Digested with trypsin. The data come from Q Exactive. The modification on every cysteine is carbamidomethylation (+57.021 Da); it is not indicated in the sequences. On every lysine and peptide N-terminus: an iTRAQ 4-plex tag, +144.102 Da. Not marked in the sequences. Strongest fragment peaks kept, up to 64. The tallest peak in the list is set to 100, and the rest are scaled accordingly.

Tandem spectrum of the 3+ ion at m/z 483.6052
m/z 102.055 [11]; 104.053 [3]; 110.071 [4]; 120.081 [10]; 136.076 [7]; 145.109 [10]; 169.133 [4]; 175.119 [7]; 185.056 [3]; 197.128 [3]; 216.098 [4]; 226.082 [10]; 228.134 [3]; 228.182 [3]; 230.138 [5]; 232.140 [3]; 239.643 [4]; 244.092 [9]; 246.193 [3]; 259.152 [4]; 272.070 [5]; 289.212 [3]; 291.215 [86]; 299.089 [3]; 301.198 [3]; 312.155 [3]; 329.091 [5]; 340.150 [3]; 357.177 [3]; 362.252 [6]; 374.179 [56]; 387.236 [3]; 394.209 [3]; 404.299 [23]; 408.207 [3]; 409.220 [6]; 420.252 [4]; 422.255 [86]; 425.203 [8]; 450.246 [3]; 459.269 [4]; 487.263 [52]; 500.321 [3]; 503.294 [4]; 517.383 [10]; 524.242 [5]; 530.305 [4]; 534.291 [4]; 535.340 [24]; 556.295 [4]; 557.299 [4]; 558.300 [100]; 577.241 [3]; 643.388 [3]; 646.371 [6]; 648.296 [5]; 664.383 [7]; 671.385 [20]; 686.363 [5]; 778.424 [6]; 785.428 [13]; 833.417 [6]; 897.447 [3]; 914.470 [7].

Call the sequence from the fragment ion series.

Neutral mass 1447.794 Da (precursor m/z 483.6052, 3+).

y series, read from the C-terminus, beginning at water plus a proton (19.018):
y1 291.215: +272.197 = K(+144.10)
y2 422.255: +131.040 = M
y3 535.340: +113.085 = L/I
y4 664.383: +129.043 = E
y5 778.424: +114.041 = N
MH+ - last y ion: 670.38 = an unassigned stretch

b ladder from the N-terminus, baseline proton = 1.007:
b1 259.152: +258.145 = N with the terminal +144.10
b2 374.179: +115.027 = D
b3 487.263: +113.084 = L/I
b4 558.300: +71.037 = A
b5 671.385: +113.085 = L/I
b6 785.428: +114.043 = N
b7 914.470: +129.042 = E
MH+ - H2O - last b ion: 516.32 = an unassigned stretch

The peptide assignment is NDIAINELMK, for which the calculated mass is 1447.795 Da. The steps do not tell L from I, so the letters chosen there are not shown by the ladders.

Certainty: confident
Fragment annotation: 291.215 (y1); 422.255 (y2); 535.340 (y3); 664.383 (y4); 778.424 (y5); 259.152 (b1); 374.179 (b2); 487.263 (b3); 558.300 (b4); 671.385 (b5); 785.428 (b6); 914.470 (b7); 646.371 (y4-H2O); 897.447 (b7-NH3); 459.269 (a3); 530.305 (a4); 643.388 (a5); 216.098 (int NE-CO); 226.082 (int NE-H2O); 228.134 (int IN); 244.092 (int NE); 357.177 (int INE); 102.055 (imm E); 104.053 (imm M); 145.109 (tag ion)